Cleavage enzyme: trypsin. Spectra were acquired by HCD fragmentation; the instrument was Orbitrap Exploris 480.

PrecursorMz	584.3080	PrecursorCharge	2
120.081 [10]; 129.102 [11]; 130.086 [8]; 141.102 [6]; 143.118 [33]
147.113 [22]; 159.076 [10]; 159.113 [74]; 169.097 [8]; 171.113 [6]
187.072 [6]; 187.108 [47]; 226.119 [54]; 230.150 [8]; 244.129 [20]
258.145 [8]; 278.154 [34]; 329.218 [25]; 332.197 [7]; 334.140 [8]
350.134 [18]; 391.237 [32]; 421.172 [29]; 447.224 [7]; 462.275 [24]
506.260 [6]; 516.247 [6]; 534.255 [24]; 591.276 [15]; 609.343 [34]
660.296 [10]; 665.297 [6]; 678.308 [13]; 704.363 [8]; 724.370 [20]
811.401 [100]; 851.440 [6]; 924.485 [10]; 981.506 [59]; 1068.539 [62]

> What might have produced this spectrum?
VSGISDFALMK, probability 0.99

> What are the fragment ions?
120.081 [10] imm(F); 129.102 [11] y1-H2O; 130.086 [8] y1-NH3; 141.102 [6] unknown; 143.118 [33] int. GI-CO
147.113 [22] y1; 159.076 [10] unknown; 159.113 [74] a2; 169.097 [8] b2-H2O; 171.113 [6] int. GI
187.072 [6] unknown; 187.108 [47] b2; 226.119 [54] b3-H2O; 230.150 [8] unknown; 244.129 [20] b3
258.145 [8] int. SGI; 278.154 [34] y2; 329.218 [25] unknown; 332.197 [7] int. FAL; 334.140 [8] int. DFA
350.134 [18] int. SDF; 391.237 [32] y3; 421.172 [29] int. SDFA; 447.224 [7] int. DFAL; 462.275 [24] y4
506.260 [6] unknown; 516.247 [6] unknown; 534.255 [24] unknown; 591.276 [15] unknown; 609.343 [34] y5
660.296 [10] unknown; 665.297 [6] unknown; 678.308 [13] unknown; 704.363 [8] unknown; 724.370 [20] y6
811.401 [100] y7; 851.440 [6] unknown; 924.485 [10] y8; 981.506 [59] y9; 1068.539 [62] y10

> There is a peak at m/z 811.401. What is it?
That peak, m/z 811.401, is y7: the last 7 residues (SDFALMK), charge 1+.

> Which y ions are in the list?
y1, y2, y3, y4, y5, y6, y7, y8, y9 and y10.

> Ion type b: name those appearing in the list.
b2 and b3.

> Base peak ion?
You are looking at y7 at m/z 811.401, which corresponds to the last 7 residues (SDFALMK), charge 1+.